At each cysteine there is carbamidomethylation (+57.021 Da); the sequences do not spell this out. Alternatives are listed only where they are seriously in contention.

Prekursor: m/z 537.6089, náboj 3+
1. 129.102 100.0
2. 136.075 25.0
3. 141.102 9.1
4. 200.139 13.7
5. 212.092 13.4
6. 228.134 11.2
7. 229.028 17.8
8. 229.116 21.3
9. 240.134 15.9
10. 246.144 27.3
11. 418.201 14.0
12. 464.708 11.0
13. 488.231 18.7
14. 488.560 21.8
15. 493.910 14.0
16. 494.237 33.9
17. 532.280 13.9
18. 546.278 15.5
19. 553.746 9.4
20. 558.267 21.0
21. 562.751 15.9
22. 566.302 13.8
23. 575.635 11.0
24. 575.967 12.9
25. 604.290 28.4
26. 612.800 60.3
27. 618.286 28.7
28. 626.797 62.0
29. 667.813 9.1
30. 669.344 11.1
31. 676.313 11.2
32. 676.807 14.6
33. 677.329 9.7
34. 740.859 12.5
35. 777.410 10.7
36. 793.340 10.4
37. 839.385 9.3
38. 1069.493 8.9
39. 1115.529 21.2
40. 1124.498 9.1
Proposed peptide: KEGVKTENNDHINL [strong, 90%]
Modifications: none
Molecular formula: C67H111N21O25
Intensity explained: 27%
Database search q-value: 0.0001
Neutral mass: 1609.805 Da
Order not shown by the fragments: K1-K5, T6-D10, N13-L14
Labelled peaks:
1. 129.102 100.0 ?
2. 136.075 25.0 ?
3. 141.102 9.1 ?
4. 200.139 13.7 ?
5. 212.092 13.4 ?
6. 228.134 11.2 y2-18
7. 229.028 17.8 ?
8. 229.116 21.3 y2-17
9. 240.134 15.9 b2-18
10. 246.144 27.3 y2
11. 418.201 14.0 ?
12. 464.708 11.0 ?
13. 488.231 18.7 ?
14. 488.560 21.8 ?
15. 493.910 14.0 ?
16. 494.237 33.9 ?
17. 532.280 13.9 ?
18. 546.278 15.5 ?
19. 553.746 9.4 ?
20. 558.267 21.0 b10^2+
21. 562.751 15.9 ?
22. 566.302 13.8 ?
23. 575.635 11.0 ?
24. 575.967 12.9 ?
25. 604.290 28.4 ?
26. 612.800 60.3 ?
27. 618.286 28.7 b11-17^2+
28. 626.797 62.0 b11^2+
29. 667.813 9.1 ?
30. 669.344 11.1 ?
31. 676.313 11.2 ?
32. 676.807 14.6 ?
33. 677.329 9.7 ?
34. 740.859 12.5 ?
35. 777.410 10.7 ?
36. 793.340 10.4 ?
37. 839.385 9.3 ?
38. 1069.493 8.9 y9
39. 1115.529 21.2 b10
40. 1124.498 9.1 ?

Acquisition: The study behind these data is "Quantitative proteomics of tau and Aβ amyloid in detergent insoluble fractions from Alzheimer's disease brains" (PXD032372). Organism of origin: Homo sapiens. Conditions of this sample: material: frontal cortex; clinical group: Alzheimer's disease. The enzyme used for digestion was Lys-N. Fragmentation was carried out by HCD, with Orbitrap Eclipse as the instrument.